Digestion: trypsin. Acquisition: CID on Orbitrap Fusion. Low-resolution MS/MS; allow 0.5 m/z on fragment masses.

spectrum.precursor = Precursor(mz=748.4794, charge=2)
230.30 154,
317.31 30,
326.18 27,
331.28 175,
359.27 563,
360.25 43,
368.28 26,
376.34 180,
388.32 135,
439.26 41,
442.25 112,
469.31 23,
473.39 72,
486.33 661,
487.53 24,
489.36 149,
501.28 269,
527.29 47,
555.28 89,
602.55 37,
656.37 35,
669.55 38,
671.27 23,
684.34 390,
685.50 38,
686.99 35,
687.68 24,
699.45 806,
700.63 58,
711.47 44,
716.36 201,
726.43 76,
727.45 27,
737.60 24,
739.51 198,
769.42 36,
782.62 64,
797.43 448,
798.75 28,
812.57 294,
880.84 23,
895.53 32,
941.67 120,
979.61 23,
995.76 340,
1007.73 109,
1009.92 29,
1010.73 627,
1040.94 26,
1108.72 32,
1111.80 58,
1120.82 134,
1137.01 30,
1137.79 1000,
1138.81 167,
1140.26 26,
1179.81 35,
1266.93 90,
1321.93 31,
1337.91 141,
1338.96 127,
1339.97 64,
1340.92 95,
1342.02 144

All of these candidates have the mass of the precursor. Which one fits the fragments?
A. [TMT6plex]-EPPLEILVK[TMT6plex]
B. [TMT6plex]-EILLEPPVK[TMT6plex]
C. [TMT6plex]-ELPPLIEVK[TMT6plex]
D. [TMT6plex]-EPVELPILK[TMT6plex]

D fits best. Matches among the b and y ions: 5 for A, 6 for B, 4 for C and 14 for D.

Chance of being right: 0.99
Peak labels: 376.34 -> y1+, 489.36 -> y2+, 602.55 -> y3+, 699.45 -> y4+, 812.57 -> y5+, 941.67 -> y6+, 1137.79 -> y8+, 359.27 -> b1+, 555.28 -> b3+, 684.34 -> b4+, 797.43 -> b5+, 1007.73 -> b7+, 1120.82 -> b8+, 439.26 -> b2-NH3+, 331.28 -> a1+, 527.29 -> a3+, 979.61 -> a7+, 739.51 -> p-H2O++, 360.25 -> b1+ isotope, 685.50 -> b4+ isotope, 700.63 -> y4+ isotope, 1138.81 -> y8+ isotope